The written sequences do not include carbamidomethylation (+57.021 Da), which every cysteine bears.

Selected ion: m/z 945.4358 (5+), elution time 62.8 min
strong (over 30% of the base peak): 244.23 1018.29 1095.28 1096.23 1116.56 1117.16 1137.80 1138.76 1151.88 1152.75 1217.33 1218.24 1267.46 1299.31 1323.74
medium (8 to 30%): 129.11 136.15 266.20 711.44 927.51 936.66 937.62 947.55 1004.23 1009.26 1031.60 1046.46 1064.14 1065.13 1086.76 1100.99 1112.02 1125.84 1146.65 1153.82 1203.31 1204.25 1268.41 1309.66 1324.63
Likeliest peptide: TN[Deamidated]TFRPTMPEEVTRPNYPGIMYLQSDFDLGCTCDDKVEPK 0.25 / TNTFRPTMPEEVTRPN[Deamidated]YPGIMYLQSDFDLGCTCDDKVEPK 0.20
Measured neutral mass: 4722.143 Da
Ions assigned for the first candidate: y2 at 244.23, y12 2+ at 711.44, y18 2+ at 1064.14, y21 2+ at 1267.46, b17 2+ at 1018.29, b20 2+ at 1151.88, b21 2+ at 1217.33, b22 2+ at 1299.31, y1-H2O at 129.11, imm Y at 136.15

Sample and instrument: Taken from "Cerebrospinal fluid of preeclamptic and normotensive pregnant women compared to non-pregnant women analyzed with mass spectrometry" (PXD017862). organism=Homo sapiens. CSF (1 mL) taken before anesthetic administration, centrifuged within one hour, stored at -80 °C; label-free LC-MS/MS on an Orbitrap Fusion Lumos. The sample: material: cerebrospinal fluid. enzyme=trypsin. Acquisition: HCD on Orbitrap Fusion Lumos. The fragment scans are low resolution (about ±0.5 m/z).